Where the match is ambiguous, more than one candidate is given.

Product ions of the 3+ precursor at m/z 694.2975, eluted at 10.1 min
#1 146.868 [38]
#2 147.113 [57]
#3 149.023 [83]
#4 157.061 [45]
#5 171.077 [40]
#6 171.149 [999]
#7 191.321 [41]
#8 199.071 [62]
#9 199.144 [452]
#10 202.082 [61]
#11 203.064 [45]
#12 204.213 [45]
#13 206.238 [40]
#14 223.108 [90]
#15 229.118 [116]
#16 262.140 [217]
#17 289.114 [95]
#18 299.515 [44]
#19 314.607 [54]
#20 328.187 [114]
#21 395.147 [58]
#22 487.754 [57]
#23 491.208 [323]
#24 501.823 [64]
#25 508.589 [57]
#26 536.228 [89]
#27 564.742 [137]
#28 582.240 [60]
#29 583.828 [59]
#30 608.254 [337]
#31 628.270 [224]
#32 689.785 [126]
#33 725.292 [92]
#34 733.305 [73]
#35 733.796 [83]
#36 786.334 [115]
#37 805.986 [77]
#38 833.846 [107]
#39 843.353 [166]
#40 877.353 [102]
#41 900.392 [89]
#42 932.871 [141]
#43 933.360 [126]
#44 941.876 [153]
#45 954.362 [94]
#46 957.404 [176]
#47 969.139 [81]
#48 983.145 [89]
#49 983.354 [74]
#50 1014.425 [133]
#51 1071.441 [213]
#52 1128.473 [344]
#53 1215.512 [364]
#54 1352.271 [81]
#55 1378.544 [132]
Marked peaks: 147.113 -> y1 | 262.140 -> y2 | 491.208 -> y5 | 628.270 -> y6 | 786.334 -> y8 | 843.353 -> y9 | 900.392 -> y10 | 957.404 -> y11 | 1014.425 -> y12 | 1071.441 -> y13 | 536.228 -> y13++ | 1128.473 -> y14 | 564.742 -> y14++ | 1215.512 -> y15 | 608.254 -> y15++ | 1378.544 -> y16 | 689.785 -> y16++ | 733.305 -> y17++ | 833.846 -> y19++ | 877.353 -> y20++ | 941.876 -> y21++ | 199.144 -> b2 | 328.187 -> b3 | 932.871 -> y21-H2O++ | 933.360 -> y21-NH3++ | 171.149 -> a2 | 202.082 -> int(SN) | 229.118 -> int(VE) | 289.114 -> int(SSN)
Likeliest peptide: VVESSNSYSGGGGGGGTHGGDDK
Assignment confidence: secure
Modified residues: none
Theoretical neutral mass: 2079.8730 Da
Precursor mass error: -1.1 ppm
Bonds covered: 17 of 22
From protein: BcDNA.GH07269 (Dmel\CG31705, Q9VKG4)
Protein positions: 391-413
Protein's organism: Drosophila melanogaster
Observed mass: 2079.871 Da

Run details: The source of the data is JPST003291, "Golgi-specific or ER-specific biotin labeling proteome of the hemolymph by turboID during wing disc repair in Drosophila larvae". The sample derives from Drosophila melanogaster. Experimental condition: material: larval hemolymph; genotype: fat body Mgat2-V5-TurboID (Golgi-targeted); treatment: wing disc ablation. Proteins were digested with trypsin. Instrument and fragmentation method: Q Exactive, HCD.